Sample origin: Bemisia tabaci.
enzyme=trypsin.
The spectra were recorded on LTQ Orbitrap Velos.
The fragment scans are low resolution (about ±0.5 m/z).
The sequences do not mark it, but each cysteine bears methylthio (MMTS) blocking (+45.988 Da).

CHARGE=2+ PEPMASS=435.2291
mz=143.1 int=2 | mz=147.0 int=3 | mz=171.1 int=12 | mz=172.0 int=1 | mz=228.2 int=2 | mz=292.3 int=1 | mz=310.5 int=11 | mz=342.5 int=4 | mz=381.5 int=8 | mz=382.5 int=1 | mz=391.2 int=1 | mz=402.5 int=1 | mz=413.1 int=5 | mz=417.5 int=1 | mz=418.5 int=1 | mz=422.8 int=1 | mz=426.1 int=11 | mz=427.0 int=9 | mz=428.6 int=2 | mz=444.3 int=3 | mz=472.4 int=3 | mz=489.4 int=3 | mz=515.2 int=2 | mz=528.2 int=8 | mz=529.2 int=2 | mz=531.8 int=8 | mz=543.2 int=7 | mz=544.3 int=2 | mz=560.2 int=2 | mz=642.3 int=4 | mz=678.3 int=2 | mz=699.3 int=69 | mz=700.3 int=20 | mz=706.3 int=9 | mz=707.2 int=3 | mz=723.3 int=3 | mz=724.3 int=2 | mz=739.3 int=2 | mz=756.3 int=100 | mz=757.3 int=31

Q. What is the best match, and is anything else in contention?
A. LGGNFAYK
Conf.: 0.99

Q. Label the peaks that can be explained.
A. {"143.1": "a2", "147.0": "y1", "171.1": "b2", "426.1": "p-H2O^2", "489.4": "b5", "528.2": "y4", "529.2": "y4 iso1", "543.2": "b6-NH3", "544.3": "b6-NH3 iso1", "560.2": "b6", "642.3": "y5", "699.3": "y6", "700.3": "y6 iso1", "706.3": "b7-NH3", "707.2": "b7-NH3 iso1", "723.3": "b7", "756.3": "y7", "757.3": "y7 iso1"}

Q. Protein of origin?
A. Uncharacterized protein (BEMITA_LOCUS2193, A0A9N9ZZL3), residues 75 to 82; number of other genes with the same peptide: 1.

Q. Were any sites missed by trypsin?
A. No missed sites.

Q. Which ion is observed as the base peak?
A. That peak, m/z 756.3, is y7: the last 7 residues (GGNFAYK), charge 1+.

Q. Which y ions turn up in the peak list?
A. y1, y4, y5, y6 and y7.